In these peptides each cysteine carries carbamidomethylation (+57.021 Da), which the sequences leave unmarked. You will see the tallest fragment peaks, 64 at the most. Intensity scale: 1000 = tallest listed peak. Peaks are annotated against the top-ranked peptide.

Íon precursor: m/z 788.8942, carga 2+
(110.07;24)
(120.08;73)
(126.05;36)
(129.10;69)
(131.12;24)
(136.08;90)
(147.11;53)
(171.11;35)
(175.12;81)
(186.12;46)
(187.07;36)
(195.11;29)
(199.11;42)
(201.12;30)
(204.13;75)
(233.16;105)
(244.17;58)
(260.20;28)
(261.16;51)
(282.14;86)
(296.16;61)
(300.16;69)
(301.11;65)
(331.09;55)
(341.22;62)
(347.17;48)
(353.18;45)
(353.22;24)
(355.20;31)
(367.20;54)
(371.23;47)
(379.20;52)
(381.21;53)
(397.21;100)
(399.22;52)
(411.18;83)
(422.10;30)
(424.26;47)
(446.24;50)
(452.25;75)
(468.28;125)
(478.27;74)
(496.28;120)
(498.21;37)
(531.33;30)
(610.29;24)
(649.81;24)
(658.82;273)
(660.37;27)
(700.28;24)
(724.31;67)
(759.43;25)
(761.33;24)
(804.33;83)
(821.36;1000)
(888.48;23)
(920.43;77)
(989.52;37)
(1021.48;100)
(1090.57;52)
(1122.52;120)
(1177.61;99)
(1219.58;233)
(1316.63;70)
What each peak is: y1 at 175.12, y3 at 498.21, y5 at 724.31, y6 at 821.36, y6²⁺ at 411.18, y7 at 920.43, y8 at 1021.48, y9 at 1122.52, y10 at 1219.58, y10²⁺ at 610.29, y11 at 1316.63, y11²⁺ at 658.82, b2 at 261.16, y6-NH3 at 804.33, y11-H2O²⁺ at 649.81, a2 at 233.16, int PT-CO at 171.11, int PP at 195.11, int PT at 199.11, int TV at 201.12, int PTT-H2O at 282.14, int PPT at 296.16, int PTT at 300.16, int PPTT at 397.21, int PTTV at 399.22, int PPTTV at 496.28, Imm-F at 120.08, Imm-Y at 136.08
ID: FLPPTTVPPECYR
Confidence in the match: confident
Could also be: -
Modifications: only the fixed ones
Elemental formula: C73H109N17O20S
Monoisotopic mass: 1575.7756 Da
Mass error: -1.1 ppm
Matched intensity: 65%
Source protein: Neurochondrin (NCDN, Q9UBB6)
Residues: 247-259
Precursor neutral mass: 1575.774 Da
Order not fixed by the main ion series: F1-L2, P9-E10, C11-Y12

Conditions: Derived from Homo sapiens. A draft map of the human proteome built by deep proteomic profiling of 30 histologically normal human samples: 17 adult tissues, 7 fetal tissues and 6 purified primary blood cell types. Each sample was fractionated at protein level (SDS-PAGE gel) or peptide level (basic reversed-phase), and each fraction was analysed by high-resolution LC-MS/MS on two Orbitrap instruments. Conditions of this sample: clinical group: histologically normal; time: adult; material: frontal cortex; extract: basic reversed-phase peptide fractionation; method: basic reversed-phase fractionation, LTQ Orbitrap Elite; fraction: 20. MS/MS fragmentation: HCD.